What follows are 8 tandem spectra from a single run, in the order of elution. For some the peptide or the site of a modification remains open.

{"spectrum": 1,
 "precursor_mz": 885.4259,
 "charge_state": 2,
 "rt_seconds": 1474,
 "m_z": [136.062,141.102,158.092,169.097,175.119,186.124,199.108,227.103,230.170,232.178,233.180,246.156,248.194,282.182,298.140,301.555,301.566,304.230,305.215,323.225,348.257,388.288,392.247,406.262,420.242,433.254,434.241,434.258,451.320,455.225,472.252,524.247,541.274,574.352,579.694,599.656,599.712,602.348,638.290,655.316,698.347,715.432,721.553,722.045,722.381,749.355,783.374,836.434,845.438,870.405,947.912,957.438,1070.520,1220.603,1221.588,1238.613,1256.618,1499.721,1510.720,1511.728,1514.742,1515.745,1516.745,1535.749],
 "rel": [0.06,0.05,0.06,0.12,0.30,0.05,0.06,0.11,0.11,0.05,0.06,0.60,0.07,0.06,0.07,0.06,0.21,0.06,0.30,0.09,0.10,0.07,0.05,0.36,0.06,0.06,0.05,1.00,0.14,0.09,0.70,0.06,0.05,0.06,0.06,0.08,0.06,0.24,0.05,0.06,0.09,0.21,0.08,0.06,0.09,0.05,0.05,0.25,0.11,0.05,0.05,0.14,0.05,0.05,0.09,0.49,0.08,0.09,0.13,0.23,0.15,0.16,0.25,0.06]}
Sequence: [+304.2071]-EPAISSQNS[+79.9663]PEAR (prob. 99%)
PTMs: a TMTpro tag on the N-terminus and phosphorylation on S9 | Error: +3.1 ppm | Matched intensity: 62% | Observed mass: 1768.837 Da | Order not shown by the fragments: P2-A3, S5-S9, P10-E11
Fragment assignments:
175.119 y(1)
246.156 y(2)
472.252 y(4)
434.258 b(1)
602.348 b(3)
715.432 b(4)
158.092 y(1)-NH3
455.225 y(4)-NH3
541.274 y(5)-H3PO4
655.316 y(6)-H3PO4
783.374 y(7)-H3PO4
870.405 y(8)-H3PO4
957.438 y(9)-H3PO4
1070.520 y(10)-H3PO4
1238.613 y(12)-H3PO4
406.262 a(1)
574.352 a(3)
836.434 prec-H3PO4²⁺
141.102 int PA-CO
169.097 int PA
199.108 int PE-CO
227.103 int PE
282.182 int PAI
298.140 int PEA
305.215 tag ion

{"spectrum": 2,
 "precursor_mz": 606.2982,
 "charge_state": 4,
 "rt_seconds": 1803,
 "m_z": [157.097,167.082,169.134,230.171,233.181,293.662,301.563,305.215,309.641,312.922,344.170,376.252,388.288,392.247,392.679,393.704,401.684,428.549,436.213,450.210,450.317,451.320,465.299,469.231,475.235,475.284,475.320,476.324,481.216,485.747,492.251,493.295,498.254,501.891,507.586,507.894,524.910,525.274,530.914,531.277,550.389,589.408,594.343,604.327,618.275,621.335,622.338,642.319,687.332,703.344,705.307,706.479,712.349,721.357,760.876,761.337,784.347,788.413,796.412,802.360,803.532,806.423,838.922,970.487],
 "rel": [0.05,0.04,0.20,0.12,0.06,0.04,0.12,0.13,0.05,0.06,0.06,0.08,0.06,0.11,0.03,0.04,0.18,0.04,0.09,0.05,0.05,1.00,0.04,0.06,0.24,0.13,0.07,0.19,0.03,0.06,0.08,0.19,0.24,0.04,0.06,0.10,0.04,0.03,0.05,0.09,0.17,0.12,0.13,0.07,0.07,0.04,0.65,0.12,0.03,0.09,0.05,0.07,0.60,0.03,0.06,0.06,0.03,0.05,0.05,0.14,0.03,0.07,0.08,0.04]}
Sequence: [+304.2071]-STEPSHS[+79.9663]RDAS[+79.9663]PVGVK[+304.2071] (prob. 90%); or [+304.2071]-STEPS[+79.9663]HSRDAS[+79.9663]PVGVK[+304.2071] (prob. 5%)
PTMs: a TMTpro tag on the N-terminus, phosphorylation on S7, phosphorylation on S11 and a TMTpro tag on K16 | Error: +2.0 ppm | Matched intensity: 42% | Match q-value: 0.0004 | Observed mass: 2421.164 Da | Order not shown by the fragments: P4-S5, H6-S11, V13-G14
Fragment assignments for the first candidate:
451.320 y(1)
550.389 y(2)
706.479 y(4)
803.532 y(5)
392.247 b(1)
493.295 b(2)
622.338 b(3)
806.423 b(5)
475.284 b(2)-H2O
604.327 b(3)-H2O
788.413 b(5)-H2O
642.319 b(9)-H3PO4²⁺
761.337 b(11)-H3PO4²⁺
465.299 a(2)
594.343 a(3)
305.215 tag ion

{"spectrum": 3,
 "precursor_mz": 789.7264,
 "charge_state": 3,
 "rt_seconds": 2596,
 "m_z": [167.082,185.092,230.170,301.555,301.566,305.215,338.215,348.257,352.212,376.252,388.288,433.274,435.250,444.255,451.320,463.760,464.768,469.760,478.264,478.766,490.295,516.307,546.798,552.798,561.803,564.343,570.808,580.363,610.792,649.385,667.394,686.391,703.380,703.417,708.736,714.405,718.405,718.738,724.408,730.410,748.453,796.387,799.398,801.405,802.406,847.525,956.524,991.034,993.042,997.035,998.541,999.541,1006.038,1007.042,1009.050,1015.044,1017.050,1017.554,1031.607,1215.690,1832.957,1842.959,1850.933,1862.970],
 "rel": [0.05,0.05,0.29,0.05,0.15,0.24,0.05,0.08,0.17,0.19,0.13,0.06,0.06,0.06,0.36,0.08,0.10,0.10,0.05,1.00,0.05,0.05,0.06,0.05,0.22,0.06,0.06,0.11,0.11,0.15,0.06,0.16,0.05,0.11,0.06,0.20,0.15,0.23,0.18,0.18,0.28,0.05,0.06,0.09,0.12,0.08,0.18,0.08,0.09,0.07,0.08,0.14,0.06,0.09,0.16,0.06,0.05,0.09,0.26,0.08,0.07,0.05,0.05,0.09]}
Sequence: [+304.2071]-AGGGRPSS[+79.9663]PSPSVVS[+79.9663]EK[+304.2071] (prob. 85%); or [+304.2071]-AGGGRPS[+79.9663]SPSPSVVS[+79.9663]EK[+304.2071] (prob. 10%)
PTMs: a TMTpro tag on the N-terminus, phosphorylation on S8, phosphorylation on S15 and a TMTpro tag on K17 | Error: +1.9 ppm | Matched intensity: 50% | Observed mass: 2366.157 Da | Order not shown by the fragments: G4-R5, P6-S7, S8-S15
Fragment assignments for the first candidate:
451.320 y(1)
580.363 y(2)
376.252 b(1)
433.274 b(2)
490.295 b(3)
703.417 b(5)
352.212 b(5)²⁺
444.255 b(7)²⁺
649.385 y(3)-H3PO4
748.453 y(4)-H3PO4
847.525 y(5)-H3PO4
1031.607 y(7)-H3PO4
516.307 y(7)-H3PO4²⁺
1215.690 y(9)-H3PO4
686.391 b(5)-NH3
435.250 b(7)-H2O²⁺
956.524 b(8)-H3PO4
478.766 b(8)-H3PO4²⁺
570.808 b(10)-H3PO4²⁺
610.792 b(10)-H2O²⁺
348.257 a(1)
167.082 int PS-H2O
185.092 int PS
305.215 tag ion

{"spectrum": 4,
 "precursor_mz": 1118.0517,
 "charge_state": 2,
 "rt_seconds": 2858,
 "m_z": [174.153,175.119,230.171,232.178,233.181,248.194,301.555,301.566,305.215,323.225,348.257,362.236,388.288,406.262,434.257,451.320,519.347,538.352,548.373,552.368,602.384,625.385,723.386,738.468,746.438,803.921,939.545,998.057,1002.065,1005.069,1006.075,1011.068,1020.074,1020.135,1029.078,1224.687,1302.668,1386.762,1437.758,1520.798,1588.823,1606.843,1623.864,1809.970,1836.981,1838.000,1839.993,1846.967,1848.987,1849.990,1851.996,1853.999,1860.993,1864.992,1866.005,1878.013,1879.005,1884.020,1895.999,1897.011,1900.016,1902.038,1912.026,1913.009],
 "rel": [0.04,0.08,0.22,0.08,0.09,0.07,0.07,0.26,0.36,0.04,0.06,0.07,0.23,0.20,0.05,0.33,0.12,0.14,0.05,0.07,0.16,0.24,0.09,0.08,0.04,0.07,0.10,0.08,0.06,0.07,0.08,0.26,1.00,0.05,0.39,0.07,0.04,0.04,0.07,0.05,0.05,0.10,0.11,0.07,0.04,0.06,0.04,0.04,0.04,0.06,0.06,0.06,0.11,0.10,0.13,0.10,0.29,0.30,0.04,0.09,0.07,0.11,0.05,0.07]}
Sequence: [+304.2071]-TLT[+79.9663]SGS[+79.9663]RESNISSK[+304.2071] (prob. 85%); or [+304.2071]-TLT[+79.9663]S[+79.9663]GSRESNISSK[+304.2071] (prob. 10%)
PTMs: a TMTpro tag on the N-terminus, phosphorylation on T3, phosphorylation on S6 and a TMTpro tag on K14 | Error: +2.1 ppm | Matched intensity: 24% | Observed mass: 2234.089 Da | Order not shown by the fragments: T3-S6, R7-E8, S9-N10
Fragment assignments for the first candidate:
451.320 y(1)
538.352 y(2)
625.385 y(3)
738.468 y(4)
939.545 y(6)
1224.687 y(8)
406.262 b(1)
519.347 b(2)
1437.758 y(11)-H3PO4
602.384 b(3)-H3PO4
746.438 b(5)-H3PO4
305.215 tag ion

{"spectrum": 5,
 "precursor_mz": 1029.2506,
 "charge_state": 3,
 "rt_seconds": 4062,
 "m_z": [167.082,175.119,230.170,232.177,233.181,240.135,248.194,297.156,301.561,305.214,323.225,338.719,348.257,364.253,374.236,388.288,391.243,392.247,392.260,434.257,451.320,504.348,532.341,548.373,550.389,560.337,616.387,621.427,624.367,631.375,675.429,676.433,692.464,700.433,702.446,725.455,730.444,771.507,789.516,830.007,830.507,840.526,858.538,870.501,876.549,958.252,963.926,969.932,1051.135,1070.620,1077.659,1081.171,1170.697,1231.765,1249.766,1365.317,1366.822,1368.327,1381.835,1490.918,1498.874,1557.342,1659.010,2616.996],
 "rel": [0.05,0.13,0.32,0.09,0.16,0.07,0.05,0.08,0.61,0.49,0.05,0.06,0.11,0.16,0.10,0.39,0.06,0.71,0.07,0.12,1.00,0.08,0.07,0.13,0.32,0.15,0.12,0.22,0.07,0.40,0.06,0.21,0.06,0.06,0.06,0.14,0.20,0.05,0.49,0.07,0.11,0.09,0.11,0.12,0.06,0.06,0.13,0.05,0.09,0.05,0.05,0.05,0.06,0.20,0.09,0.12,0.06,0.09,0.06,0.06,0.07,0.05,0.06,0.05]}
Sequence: [+304.2071]-SPAAVK[+304.2071]S[+79.9663]PAEAK[+304.2071]S[+79.9663]PAAVK[+304.2071] (prob. 99%)
PTMs: a TMTpro tag on the N-terminus, a TMTpro tag on K6, phosphorylation on S7, a TMTpro tag on K12, phosphorylation on S13 and a TMTpro tag on K18 | Error: +5.4 ppm | Matched intensity: 54% | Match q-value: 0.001 | Observed mass: 3084.730 Da | Order not shown by the fragments: P2-A3, K6-S13
Fragment assignments:
451.320 y(1)
550.389 y(2)
621.427 y(3)
692.464 y(4)
789.516 y(5)
392.247 b(1)
560.337 b(3)
631.375 b(4)
730.444 b(5)
858.538 y(6)-H3PO4
1490.918 y(9)-H3PO4
1659.010 y(11)-H3PO4
830.007 y(11)-H3PO4²⁺
1231.765 b(7)-H3PO4
616.387 b(7)-H3PO4²⁺
700.433 b(9)-H3PO4²⁺
364.253 a(1)
532.341 a(3)
702.446 a(5)
240.135 int PAA
504.348 int AK[+304.2071]
771.507 int PAAVK[+304.2071]
305.214 tag ion
830.507 y(11)-H3PO4²⁺ isotope

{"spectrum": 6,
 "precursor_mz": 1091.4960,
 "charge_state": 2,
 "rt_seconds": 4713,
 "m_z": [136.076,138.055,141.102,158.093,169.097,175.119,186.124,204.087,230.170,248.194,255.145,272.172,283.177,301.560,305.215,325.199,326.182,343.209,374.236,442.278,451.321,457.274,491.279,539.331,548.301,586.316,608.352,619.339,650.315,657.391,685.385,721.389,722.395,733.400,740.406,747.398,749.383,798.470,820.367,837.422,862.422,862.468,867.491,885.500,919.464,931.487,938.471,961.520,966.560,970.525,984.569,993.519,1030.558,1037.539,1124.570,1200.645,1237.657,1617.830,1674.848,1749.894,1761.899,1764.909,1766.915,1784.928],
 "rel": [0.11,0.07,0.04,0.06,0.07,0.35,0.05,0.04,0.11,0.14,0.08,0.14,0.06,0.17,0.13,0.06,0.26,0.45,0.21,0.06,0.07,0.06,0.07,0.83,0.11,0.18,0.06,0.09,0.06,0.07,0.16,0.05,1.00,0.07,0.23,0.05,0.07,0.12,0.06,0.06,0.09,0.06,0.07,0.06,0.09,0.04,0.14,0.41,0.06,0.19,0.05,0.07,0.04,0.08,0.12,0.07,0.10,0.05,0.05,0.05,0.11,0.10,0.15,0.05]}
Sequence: [+304.2071]-S[+79.9663]M[+15.9949]EVLSVTDGGS[+79.9663]PVPAR (prob. 99%)
PTMs: a TMTpro tag on the N-terminus, phosphorylation on S1, oxidation on M2 and phosphorylation on S12 | Error: +1.1 ppm | Matched intensity: 49% | Observed mass: 2180.977 Da | Order not shown by the fragments: S1-D9, G10-S12, P15-A16
Fragment assignments:
175.119 y(1)
343.209 y(3)
442.278 y(4)
539.331 y(5)
820.367 y(8)
158.093 y(1)-NH3
325.199 y(3)-H2O
326.182 y(3)-NH3
608.352 y(6)-H3PO4
722.395 y(8)-H3PO4
837.422 y(9)-H3PO4
938.471 y(10)-H3PO4
1037.539 y(11)-H3PO4
1124.570 y(12)-H3PO4
1237.657 y(13)-H3PO4
650.315 b(3)-H3PO4
749.383 b(4)-H3PO4
862.468 b(5)-H3PO4
141.102 int PA-CO
169.097 int PA
305.215 tag ion

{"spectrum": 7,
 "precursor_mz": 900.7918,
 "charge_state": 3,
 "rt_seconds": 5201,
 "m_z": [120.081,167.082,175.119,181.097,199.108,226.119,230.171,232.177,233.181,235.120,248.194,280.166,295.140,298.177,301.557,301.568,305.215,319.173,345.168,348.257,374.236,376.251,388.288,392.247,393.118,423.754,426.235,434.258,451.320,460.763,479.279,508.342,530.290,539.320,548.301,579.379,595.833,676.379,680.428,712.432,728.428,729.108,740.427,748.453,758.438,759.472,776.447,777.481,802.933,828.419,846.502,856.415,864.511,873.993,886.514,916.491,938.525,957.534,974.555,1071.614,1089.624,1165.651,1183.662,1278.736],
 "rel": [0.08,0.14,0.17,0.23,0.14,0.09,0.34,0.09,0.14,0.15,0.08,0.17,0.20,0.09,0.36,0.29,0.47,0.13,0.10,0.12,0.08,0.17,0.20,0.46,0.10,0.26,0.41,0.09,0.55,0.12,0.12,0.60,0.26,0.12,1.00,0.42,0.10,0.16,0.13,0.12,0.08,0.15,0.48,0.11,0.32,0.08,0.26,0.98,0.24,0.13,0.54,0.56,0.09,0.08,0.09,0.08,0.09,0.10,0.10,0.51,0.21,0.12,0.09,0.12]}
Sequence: [+304.2071]-SSS[+79.9663]PLPTVQLHPQS[+79.9663]PTAGK[+304.2071] (prob. 98%)
PTMs: a TMTpro tag on the N-terminus, phosphorylation on S3, phosphorylation on S14 and a TMTpro tag on K19 | Error: -1.7 ppm | Matched intensity: 62% | Observed mass: 2699.354 Da | Order not shown by the fragments: S3-L5, P6-S14
Fragment assignments:
451.320 y(1)
508.342 y(2)
579.379 y(3)
680.428 y(4)
777.481 y(5)
392.247 b(1)
479.279 b(2)
856.415 b(5)
759.472 y(5)-H2O
846.502 y(6)-H3PO4
423.754 y(6)-H3PO4²⁺
974.555 y(7)-H3PO4
1071.614 y(8)-H3PO4
873.993 y(14)-H3PO4²⁺
548.301 b(3)-H3PO4
758.438 b(5)-H3PO4
1183.662 b(9)-H3PO4
828.419 a(5)
181.097 int PT-H2O
199.108 int PT
226.119 int PQ
235.120 int HP
280.166 int PTV-H2O
298.177 int PTV
393.118 int PQS[+79.9663]
426.235 int PTVQ
539.320 int PTVQL
676.379 int PTVQLH
305.215 tag ion

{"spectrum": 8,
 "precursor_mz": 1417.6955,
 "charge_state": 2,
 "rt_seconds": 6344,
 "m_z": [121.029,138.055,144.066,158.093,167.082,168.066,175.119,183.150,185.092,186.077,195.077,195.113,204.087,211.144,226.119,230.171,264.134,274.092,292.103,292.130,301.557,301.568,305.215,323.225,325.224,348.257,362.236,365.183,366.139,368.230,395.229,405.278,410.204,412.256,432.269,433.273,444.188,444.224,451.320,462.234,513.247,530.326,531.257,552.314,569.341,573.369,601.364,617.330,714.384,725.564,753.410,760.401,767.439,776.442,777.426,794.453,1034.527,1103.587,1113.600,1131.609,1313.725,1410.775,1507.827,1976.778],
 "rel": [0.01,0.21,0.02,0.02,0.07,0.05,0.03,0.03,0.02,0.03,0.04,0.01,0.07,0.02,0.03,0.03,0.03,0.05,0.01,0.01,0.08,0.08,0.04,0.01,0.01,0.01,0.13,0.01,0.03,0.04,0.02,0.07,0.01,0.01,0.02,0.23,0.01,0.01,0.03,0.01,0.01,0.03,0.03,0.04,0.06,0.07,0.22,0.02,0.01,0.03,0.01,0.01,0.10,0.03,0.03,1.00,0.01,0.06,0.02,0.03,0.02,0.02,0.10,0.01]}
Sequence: [+304.2071]-GAPAPS[+79.9663]PPTS[+79.9663]PPPLPPDPQPSPLR (prob. 80%); or [+304.2071]-GAPAPS[+79.9663]PPT[+79.9663]SPPPLPPDPQPSPLR (prob. 10%)
Observed mass: 2833.376 Da
Fragment assignments for the first candidate:
175.119 y(1)
569.341 y(5)
794.453 y(7)
1103.587 y(10)
1313.725 y(12)
1410.775 y(13)
1507.827 y(14)
362.236 b(1)
433.273 b(2)
530.326 b(3)
601.364 b(4)
158.093 y(1)-NH3
368.230 y(3)-NH3
552.314 y(5)-NH3
776.442 y(7)-H2O
777.426 y(7)-NH3
767.439 b(6)-H3PO4
405.278 a(2)
573.369 a(4)
167.082 int PS-H2O
183.150 int PL-CO
185.092 int PS
195.113 int PP
211.144 int PL
226.119 int PQ
395.229 int PSPL
410.204 int PQPS
617.330 int PPLPPD
305.215 tag ion

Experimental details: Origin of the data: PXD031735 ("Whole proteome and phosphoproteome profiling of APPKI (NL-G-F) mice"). This sample is of Mus musculus origin. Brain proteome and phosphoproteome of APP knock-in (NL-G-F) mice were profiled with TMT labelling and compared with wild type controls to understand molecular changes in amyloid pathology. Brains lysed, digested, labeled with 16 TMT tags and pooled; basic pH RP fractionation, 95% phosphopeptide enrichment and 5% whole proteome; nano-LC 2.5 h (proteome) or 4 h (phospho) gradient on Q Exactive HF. Conditions of this sample: material: brain. Peptides were generated by digestion with trypsin. Note that the data were acquired on Q Exactive HF with HCD fragmentation.